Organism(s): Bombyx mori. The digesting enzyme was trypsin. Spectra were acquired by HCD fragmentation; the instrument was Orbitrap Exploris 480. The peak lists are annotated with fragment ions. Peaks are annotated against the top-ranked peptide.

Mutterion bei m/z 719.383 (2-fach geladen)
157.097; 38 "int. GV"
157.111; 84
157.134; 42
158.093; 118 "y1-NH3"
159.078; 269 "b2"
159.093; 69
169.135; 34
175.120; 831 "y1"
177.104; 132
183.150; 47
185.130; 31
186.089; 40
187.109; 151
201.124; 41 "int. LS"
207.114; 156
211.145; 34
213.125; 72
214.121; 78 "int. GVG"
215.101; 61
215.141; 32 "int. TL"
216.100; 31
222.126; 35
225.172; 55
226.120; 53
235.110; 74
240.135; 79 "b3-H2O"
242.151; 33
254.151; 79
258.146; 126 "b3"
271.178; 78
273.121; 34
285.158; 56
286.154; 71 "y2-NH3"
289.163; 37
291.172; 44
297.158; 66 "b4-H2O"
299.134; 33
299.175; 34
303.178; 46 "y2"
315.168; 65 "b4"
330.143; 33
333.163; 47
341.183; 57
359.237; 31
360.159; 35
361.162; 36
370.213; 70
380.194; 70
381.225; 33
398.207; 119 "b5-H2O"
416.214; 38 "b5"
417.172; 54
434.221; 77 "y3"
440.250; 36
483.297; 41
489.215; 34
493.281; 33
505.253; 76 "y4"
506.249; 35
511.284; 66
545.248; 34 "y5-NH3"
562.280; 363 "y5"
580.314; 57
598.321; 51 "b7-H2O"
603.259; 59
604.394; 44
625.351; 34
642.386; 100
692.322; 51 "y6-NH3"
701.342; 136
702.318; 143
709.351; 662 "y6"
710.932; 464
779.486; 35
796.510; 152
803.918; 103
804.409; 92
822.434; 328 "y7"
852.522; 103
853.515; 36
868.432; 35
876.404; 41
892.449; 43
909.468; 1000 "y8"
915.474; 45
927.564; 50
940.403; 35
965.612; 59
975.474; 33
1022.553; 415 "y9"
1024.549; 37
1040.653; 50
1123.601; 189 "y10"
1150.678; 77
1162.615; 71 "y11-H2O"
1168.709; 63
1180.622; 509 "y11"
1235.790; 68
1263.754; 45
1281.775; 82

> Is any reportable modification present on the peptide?
No, there is none to report.

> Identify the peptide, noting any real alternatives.
1. TGVGTLSIFGAMQR: 99%
Likely co-fragmented peptide: RLQLMPILGQLR/2 at m/z 719.44, with 796.510 [y7], 852.522 [b7], 1150.678 [b10], 1281.775 [y11]